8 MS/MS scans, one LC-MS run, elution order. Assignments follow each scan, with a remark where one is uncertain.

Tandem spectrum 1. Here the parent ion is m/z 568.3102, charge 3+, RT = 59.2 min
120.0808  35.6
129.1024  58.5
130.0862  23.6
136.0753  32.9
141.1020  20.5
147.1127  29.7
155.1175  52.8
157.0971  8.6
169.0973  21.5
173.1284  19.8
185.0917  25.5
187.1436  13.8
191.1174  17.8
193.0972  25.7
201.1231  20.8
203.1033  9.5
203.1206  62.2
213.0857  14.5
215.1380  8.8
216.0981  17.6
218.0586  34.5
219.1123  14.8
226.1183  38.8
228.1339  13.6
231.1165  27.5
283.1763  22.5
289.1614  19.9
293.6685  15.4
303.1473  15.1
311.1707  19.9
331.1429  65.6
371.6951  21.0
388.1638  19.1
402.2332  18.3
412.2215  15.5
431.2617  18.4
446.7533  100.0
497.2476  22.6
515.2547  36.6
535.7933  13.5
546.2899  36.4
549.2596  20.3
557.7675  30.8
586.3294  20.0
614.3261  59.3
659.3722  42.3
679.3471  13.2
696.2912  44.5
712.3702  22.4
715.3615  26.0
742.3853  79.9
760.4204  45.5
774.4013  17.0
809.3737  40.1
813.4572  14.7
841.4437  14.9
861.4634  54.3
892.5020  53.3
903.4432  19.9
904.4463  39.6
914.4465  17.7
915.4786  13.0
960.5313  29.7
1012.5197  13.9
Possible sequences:
1) ERQTVQVTTLDNGLK with an M+1 precursor (0.99)
Formula: C71H124N22O26
Bonds covered: 9 of 14
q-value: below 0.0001
Source protein: Uncharacterized protein (NEMVEDRAFT_v1g243534, A7S8C3)
Protein's organism: Nematostella vectensis
Fragment ions:
mz,ion
147.11,y1
431.26,y4
546.29,y5
659.37,y6
760.42,y7
861.46,y8
960.53,y9
515.25,b4
614.33,b5
742.39,b6
371.70,b6++
841.44,b7
129.10,y1-H2O
130.09,y1-NH3
535.79,y10-H2O++
497.25,b4-H2O
412.22,b7-H2O++
586.33,a5
813.46,a7

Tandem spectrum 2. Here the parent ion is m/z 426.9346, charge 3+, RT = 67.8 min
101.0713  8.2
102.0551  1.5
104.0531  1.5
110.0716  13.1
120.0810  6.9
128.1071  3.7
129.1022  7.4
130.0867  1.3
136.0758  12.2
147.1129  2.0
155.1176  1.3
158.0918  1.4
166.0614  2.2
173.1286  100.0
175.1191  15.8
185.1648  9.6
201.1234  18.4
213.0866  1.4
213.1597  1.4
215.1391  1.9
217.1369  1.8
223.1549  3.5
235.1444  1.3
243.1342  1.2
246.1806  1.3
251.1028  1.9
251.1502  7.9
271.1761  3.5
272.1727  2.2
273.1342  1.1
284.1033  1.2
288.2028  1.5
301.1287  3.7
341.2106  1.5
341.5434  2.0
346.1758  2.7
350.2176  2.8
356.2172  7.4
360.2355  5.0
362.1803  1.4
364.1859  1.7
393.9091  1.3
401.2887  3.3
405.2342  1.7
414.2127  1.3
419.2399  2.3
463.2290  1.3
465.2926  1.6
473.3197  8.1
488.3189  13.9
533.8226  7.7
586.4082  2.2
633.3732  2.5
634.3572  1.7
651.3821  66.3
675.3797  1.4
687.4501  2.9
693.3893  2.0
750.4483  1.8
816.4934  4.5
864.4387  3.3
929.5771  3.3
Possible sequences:
1) VIHLETLLK[+57.0215]R (0.90)
Formula: C58H103N17O15
Bonds covered: 9 of 9
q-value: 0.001
Fragment ions:
mz,ion
175.12,y1
360.24,y2
473.32,y3
586.41,y4
687.45,y5
816.49,y6
929.58,y7
465.29,y7++
533.82,y8++
356.22,y8+++
393.91,y9+++
213.16,b2
350.22,b3
693.39,b6
158.09,y1-NH3
675.38,b6-H2O
185.16,a2
102.06,imm. E
110.07,imm. H

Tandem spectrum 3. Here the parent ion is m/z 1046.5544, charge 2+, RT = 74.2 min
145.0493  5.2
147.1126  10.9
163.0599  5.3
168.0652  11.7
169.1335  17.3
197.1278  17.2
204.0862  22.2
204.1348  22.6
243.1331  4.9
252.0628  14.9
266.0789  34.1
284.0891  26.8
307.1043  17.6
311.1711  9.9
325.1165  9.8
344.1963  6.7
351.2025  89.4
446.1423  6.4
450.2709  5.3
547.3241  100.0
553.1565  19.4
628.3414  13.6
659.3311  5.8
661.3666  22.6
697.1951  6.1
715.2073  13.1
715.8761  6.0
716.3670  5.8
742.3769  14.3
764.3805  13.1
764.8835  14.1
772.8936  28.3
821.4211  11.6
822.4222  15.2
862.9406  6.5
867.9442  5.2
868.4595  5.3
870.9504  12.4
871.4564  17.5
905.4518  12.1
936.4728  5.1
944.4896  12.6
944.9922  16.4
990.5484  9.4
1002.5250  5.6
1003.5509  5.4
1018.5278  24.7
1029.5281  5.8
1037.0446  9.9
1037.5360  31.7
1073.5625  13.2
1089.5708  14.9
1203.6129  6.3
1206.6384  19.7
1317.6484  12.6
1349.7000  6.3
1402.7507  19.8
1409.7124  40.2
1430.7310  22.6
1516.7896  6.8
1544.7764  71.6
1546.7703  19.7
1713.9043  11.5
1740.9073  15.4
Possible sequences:
1) IKDRDNYIANNLNPVFGK with an M+1 precursor (0.99)
Formula: C93H147N27O28
Bonds covered: 14 of 17
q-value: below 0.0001
Source protein: C2 domain-containing protein (NEMVEDRAFT_v1g225466, A7TD10)
Protein's organism: Nematostella vectensis
Fragment ions:
mz,ion
147.11,y1
204.13,y2
351.20,y3
450.27,y4
547.32,y5
661.37,y6
1002.53,y9
1073.56,y10
1349.70,y12
867.94,y15++
628.34,b5
742.38,b6
905.45,b7
1018.53,b8
1089.57,b9
1203.61,b10
1317.65,b11
659.33,b11++
1430.73,b12
715.88,b12++
1544.78,b13
772.89,b13++
821.42,b14++
1740.91,b15
870.95,b15++
944.49,b16++
871.46,y8-NH3
764.38,b13-NH3++
1402.75,a12
1516.79,a13
1037.04,precursor-H2O++
1037.54,precursor-NH3++
169.13,int(PV-CO)
197.13,int(PV)
311.17,int(NPV)
344.20,int(PVF)
764.88,b13-NH3++ M+1
944.99,b16++ M+1

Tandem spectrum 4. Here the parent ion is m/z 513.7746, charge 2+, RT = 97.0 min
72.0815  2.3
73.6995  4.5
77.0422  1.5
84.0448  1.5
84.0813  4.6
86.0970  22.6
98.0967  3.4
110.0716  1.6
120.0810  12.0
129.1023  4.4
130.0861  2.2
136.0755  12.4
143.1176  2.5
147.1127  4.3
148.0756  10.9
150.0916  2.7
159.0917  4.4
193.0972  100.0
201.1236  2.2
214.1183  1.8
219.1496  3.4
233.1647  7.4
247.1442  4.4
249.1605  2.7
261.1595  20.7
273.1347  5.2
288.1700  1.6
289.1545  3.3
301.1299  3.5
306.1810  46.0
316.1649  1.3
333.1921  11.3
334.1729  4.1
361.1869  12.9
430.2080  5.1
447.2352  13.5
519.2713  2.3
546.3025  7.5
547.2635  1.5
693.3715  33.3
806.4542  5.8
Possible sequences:
1) FLREFGEK with an M+1 precursor (0.95)
Formula: C48H72N12O13
Bonds covered: 4 of 7
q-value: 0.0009
Fragment ions:
mz,ion
147.11,y1
261.16,b2
546.30,b4
693.37,b5
129.10,y1-H2O
130.09,y1-NH3
233.16,a2
84.04,imm. E-H2O
84.08,imm. K-NH3
86.10,imm. L/I
120.08,imm. F

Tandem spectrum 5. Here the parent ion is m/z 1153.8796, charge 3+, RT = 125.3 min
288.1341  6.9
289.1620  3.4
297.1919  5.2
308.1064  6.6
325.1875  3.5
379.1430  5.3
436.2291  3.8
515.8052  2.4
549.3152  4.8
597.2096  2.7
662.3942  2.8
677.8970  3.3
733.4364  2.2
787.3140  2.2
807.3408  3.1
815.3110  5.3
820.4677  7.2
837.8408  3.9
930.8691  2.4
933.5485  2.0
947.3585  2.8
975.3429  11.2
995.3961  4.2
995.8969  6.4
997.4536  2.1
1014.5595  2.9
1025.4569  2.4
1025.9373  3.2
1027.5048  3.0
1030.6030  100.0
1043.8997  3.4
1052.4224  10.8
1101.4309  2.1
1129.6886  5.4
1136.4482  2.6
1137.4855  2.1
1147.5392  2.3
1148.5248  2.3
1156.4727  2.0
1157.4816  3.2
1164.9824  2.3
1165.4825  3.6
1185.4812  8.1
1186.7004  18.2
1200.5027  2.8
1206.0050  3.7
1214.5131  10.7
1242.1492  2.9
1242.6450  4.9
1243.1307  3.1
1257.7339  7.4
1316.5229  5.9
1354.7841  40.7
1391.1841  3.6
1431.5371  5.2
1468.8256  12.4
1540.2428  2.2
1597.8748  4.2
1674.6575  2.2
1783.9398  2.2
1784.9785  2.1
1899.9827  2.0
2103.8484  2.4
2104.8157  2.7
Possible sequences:
1) FC[+57.0215]APSDHC[+57.0215]PIMDKDWENPAGVPISAILFGGR with an M+2 precursor (0.99)
Formula: C153H229N41O45S3
Bonds covered: 22 of 30
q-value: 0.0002
Fragment ions:
mz,ion
289.16,y3
436.23,y4
549.32,y5
662.39,y6
733.44,y7
820.47,y8
933.55,y9
1030.60,y10
515.81,y10++
1186.70,y12
1257.73,y13
1354.78,y14
677.90,y14++
1468.83,y15
1597.87,y16
1783.94,y17
1242.15,y23++
1540.24,y28++
308.11,b2
379.14,b3
815.31,b7
975.34,b8
1185.48,b10
1316.52,b11
1431.54,b12
1674.66,b14
837.84,b14++
930.87,b15++
995.40,b16++
2103.85,b17
1052.42,b17++
1164.98,b20++
1214.51,b21++
1043.90,b17-NH3++
1156.47,b20-NH3++
1206.01,b21-NH3++
787.31,a7
1157.48,a10
1147.54,precursor-NH3+++
325.19,int(PAGV)
597.21,int(PSDHC[+57.0215])
995.90,b16++ M+1
1165.48,b20++ M+1
1242.65,y23++ M+1

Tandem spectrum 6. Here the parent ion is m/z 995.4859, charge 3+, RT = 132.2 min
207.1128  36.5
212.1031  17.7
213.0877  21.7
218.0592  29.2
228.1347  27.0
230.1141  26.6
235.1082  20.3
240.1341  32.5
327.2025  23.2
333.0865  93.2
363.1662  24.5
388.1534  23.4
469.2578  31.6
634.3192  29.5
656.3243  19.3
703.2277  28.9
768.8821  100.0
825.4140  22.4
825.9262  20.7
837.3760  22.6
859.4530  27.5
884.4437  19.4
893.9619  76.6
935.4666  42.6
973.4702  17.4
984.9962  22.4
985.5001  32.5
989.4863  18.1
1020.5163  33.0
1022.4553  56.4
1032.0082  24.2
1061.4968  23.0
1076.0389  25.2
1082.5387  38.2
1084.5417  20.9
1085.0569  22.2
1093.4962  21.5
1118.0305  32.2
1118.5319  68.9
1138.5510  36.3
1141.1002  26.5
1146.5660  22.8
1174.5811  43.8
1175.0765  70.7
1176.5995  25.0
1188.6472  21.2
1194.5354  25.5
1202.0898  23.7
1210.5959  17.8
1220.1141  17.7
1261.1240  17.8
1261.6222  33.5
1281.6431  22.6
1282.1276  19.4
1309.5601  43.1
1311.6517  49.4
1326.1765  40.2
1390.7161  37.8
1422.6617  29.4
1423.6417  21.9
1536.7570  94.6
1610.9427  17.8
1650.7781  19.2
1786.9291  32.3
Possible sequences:
1) C[+57.0215]GDPDSALQAVGYIPQHLSDFKDFFR with an M+1 precursor (0.90)
Formula: C134H195N35O41S
Bonds covered: 16 of 25
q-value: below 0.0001
Source protein: Nuclear pore protein (NEMVEDRAFT_v1g242660, A7S3U8)
Protein's organism: Nematostella vectensis
Fragment ions:
mz,ion
469.26,y3
859.45,y6
1061.50,y8
1174.58,y9
1311.65,y10
656.32,y10++
1536.76,y12
768.88,y12++
825.41,y13++
935.47,y15++
985.00,y16++
1020.52,y17++
1084.54,y18++
1141.10,y19++
1176.60,y20++
1220.11,y21++
1326.18,y23++
884.44,y23+++
218.06,b2
333.09,b3
703.23,b7
1422.66,y11-NH3
1076.04,y18-NH3++
213.09,int(DP)
228.13,int(AVG)
985.50,y16++ M+1

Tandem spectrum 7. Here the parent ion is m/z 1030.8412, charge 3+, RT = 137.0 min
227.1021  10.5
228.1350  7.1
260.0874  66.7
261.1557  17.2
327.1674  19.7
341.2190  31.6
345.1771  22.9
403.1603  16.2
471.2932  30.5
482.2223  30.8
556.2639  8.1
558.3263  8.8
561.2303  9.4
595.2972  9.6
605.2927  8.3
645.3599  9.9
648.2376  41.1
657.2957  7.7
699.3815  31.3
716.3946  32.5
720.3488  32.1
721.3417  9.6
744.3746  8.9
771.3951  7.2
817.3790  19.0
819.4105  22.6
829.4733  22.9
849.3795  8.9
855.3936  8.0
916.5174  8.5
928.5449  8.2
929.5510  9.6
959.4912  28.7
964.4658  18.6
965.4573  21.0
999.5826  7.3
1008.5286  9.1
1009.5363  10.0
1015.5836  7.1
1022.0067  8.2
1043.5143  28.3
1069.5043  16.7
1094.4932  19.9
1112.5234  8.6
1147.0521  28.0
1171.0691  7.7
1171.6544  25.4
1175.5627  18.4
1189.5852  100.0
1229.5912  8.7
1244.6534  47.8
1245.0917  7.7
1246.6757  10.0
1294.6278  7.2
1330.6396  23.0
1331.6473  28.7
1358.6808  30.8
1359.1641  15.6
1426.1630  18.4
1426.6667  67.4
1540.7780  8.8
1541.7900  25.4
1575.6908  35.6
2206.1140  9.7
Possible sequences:
1) GPPETPFEGGTYNLDIVIPETYPFNPPK with an M+1 precursor (0.80)
Fragment ions:
mz,ion
341.22,y3
228.14,y4++
699.38,y6
1189.59,y10
595.30,y10++
482.22,b5
855.39,b8
1575.69,b15

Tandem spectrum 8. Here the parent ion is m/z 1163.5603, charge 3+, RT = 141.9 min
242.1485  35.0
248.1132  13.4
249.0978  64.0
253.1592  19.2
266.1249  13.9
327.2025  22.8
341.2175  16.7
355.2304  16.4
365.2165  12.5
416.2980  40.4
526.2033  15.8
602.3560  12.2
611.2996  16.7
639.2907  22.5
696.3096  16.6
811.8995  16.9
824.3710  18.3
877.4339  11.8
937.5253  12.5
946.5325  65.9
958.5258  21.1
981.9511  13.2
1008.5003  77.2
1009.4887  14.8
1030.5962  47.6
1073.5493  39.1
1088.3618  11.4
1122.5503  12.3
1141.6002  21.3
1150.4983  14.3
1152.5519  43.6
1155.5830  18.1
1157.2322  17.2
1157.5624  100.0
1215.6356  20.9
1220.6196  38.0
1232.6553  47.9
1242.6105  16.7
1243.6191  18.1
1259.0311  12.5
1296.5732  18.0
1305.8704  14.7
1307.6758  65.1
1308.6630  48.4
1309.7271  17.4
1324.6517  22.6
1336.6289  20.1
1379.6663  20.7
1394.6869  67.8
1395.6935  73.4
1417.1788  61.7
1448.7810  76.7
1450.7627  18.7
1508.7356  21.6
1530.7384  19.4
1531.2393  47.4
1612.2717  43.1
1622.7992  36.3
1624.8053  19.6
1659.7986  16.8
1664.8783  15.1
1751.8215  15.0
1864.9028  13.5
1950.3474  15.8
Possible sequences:
1) QHYNLGQYYLEVDLEDLSSFDENLADKLR with an M+1 precursor (0.60)
2) QHYNLGQ[+0.9840]YYLEVDLEDLSSFDENLADKLR (0.20)
The extra dalton could be deamidation or an isotope peak.
Source protein: DNA replication licensing factor MCM5 (NEMVEDRAFT_v1g238608, A7RIT1)
Protein's organism: Nematostella vectensis
Fragment ions (first sequence):
mz,ion
416.30,y3
602.36,y5
958.53,y8
1073.55,y9
1220.62,y10
1307.68,y11
1394.69,y12
1622.80,y14
811.90,y14++
1751.82,y15
1864.90,y16
1242.61,y21++
266.12,b2
1508.74,b12
1152.55,y20-NH3++
1379.67,y23-NH3++
248.11,b2-H2O
249.10,b2-NH3
526.20,b4-NH3
639.29,b5-NH3
696.31,b6-NH3
824.37,b7-NH3
1150.50,b9-NH3
981.95,b16-H2O++
1157.23,precursor-H2O+++
1157.56,precursor-NH3+++
1395.69,y12 M+1

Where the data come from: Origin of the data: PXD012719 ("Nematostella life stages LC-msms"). Material from Nematostella vectensis was analysed. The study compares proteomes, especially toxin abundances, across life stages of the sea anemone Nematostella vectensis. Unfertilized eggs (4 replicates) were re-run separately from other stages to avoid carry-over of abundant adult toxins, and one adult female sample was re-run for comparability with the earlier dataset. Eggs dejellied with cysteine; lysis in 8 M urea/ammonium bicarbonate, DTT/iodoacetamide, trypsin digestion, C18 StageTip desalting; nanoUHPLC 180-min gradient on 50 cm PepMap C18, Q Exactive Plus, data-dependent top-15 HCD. Proteins were proteolysed with trypsin. MS/MS fragmentation: HCD.